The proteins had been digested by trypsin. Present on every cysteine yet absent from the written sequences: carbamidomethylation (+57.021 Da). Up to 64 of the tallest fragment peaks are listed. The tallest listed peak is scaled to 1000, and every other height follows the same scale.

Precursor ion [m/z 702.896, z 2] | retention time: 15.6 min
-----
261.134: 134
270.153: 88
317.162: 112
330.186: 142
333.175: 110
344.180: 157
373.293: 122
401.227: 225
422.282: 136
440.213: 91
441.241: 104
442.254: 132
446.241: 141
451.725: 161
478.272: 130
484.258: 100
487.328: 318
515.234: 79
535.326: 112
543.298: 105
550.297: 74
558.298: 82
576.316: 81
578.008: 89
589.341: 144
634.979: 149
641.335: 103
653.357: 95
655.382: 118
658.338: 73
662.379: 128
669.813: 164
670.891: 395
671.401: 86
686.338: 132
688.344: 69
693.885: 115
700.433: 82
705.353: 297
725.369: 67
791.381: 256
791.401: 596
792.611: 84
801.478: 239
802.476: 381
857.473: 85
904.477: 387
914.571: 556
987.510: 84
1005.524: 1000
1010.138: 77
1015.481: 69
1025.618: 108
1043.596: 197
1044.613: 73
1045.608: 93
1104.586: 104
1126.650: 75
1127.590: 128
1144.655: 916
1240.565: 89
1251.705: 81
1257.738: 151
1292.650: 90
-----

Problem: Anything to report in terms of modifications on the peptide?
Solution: Yes. Modification(s): oxidation on M1.

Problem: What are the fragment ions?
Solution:
| m/z | ion |
|---|---|
| 487.328 | y4 |
| 700.433 | y6 |
| 801.478 | y7 |
| 914.571 | y8 |
| 1043.596 | y9 |
| 1144.655 | y10 |
| 1257.738 | y11 |
| 705.353 | b6 |
| 1025.618 | y9-H2O |
| 1126.650 | y10-H2O |
| 1015.481 | b9-NH3 |
| 1127.590 | b10-H2O |
| 670.891 | precursor-CH4SO^2 |
| 693.885 | precursor-H2O^2 |
| 344.180 | int. ITE |
| 441.241 | int. NVNL |

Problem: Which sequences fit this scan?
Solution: M(+15.99)ITELTNVNLIK
How sure: 0.99